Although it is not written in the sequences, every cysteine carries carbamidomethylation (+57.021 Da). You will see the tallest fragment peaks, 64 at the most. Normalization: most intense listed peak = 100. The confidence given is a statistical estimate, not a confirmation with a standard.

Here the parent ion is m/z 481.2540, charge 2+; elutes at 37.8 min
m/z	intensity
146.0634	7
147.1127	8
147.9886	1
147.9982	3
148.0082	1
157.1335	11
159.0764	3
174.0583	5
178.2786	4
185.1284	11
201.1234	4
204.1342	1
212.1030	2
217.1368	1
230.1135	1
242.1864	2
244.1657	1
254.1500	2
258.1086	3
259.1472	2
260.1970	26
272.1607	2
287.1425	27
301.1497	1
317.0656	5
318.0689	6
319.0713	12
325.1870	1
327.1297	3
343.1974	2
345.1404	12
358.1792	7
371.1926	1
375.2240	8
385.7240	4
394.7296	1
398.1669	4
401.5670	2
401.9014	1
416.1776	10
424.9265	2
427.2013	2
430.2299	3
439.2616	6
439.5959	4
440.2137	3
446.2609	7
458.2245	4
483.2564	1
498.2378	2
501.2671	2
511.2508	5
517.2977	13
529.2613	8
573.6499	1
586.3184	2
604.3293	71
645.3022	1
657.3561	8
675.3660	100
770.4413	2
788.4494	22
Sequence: (ac)-MIASAADIK (secure, 99%)
Mods: acetylation on the N-terminus
Chemical formula: C41H72N10O14S
Error: -1.6 ppm
Intensity explained: 79%
Bond coverage: 8 of 8
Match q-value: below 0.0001
Neutral mass: 960.493 Da
Annotated peaks: 675.3660 y_7, 604.3293 y_6, 287.1425 b_2, 260.1970 y_2, 788.4494 y_8, 517.2977 y_5, 345.1404 int(SAAD), 157.1335 int(IA-CO), 185.1284 int(IA), 657.3561 y_7-H2O, 375.2240 y_3, 147.1127 y_1, 446.2609 y_4, 146.0634 a_1, 358.1792 b_3, 174.0583 b_1, 385.7240 y_8-H2O 2+, 258.1086 int(AAD), 159.0764 int(AS), 272.1607 int(IAS), 212.1030 int(ASA-H2O), 427.2013 b_4-H2O, 242.1864 y_2-H2O, 343.1974 int(IASA), 586.3184 y_6-H2O, 498.2378 b_5-H2O, 254.1500 int(IAS-H2O), 259.1472 a_2, 770.4413 y_8-H2O, 230.1135 int(ASA), 301.1497 int(ASAA), 394.7296 y_8 2+, 371.1926 int(AADI)

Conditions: The study's record names Homo sapiens and Mus musculus. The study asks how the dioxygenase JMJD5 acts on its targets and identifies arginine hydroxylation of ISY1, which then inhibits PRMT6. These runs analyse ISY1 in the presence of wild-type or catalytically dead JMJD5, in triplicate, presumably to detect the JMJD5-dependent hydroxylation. Recorded for this sample: genotype: JMJD5 catalytically dead mutant. Digestion of the proteins employed trypsin. Fragment spectra were generated by HCD and measured on Orbitrap Fusion Lumos.